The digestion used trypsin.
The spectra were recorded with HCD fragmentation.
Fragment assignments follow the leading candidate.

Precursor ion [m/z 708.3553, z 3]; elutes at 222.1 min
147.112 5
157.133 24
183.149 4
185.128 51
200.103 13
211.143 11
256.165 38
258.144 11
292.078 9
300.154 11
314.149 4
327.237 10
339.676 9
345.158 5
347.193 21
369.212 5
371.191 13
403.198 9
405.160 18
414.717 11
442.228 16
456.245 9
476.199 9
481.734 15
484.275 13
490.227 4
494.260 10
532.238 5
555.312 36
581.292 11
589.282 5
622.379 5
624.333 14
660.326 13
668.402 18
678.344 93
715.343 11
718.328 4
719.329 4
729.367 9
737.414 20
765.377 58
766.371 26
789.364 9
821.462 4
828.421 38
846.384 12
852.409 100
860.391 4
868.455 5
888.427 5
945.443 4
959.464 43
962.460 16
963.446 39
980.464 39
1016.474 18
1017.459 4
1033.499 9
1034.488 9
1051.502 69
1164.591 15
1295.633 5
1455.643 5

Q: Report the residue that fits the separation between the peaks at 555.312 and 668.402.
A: gap=113.090; residue=leucine or isoleucine (L/I); residue mass=113.084

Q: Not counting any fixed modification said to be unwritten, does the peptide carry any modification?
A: Yes, this peptide carries carbamidomethylation on C8.

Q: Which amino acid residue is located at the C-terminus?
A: K, that is, lysine.

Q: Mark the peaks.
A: 147.112 is y1, 347.193 is y3, 494.260 is y4, 581.292 is y5, 678.344 is y6, 339.676 is y6++, 765.377 is y7, 852.409 is y8, 980.464 is y9, 1051.502 is y10, 1164.591 is y11, 1295.633 is y12, 1455.643 is y13, 185.128 is b2, 256.165 is b3, 484.275 is b5, 555.312 is b6, 668.402 is b7, 828.421 is b8, 959.464 is b9, 258.144 is y2-H2O, 660.326 is y6-H2O, 962.460 is y9-H2O, 963.446 is y9-NH3, 481.734 is y9-H2O++, 1033.499 is y10-H2O, 719.329 is y13-H2O++, 157.133 is a2, 200.103 is AQ internal, 292.078 is C[Carbamidomethyl]M internal, 300.154 is AVE internal, 345.158 is ALC[Carbamidomethyl] internal, 371.191 is AAVE internal, 403.198 is PSFA internal, 405.160 is LC[Carbamidomethyl]M internal, 476.199 is ALC[Carbamidomethyl]M internal, 532.238 is PSFAE internal

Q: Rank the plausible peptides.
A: IAAVEALC[Carbamidomethyl]MLAQSSPSFAEK - 99%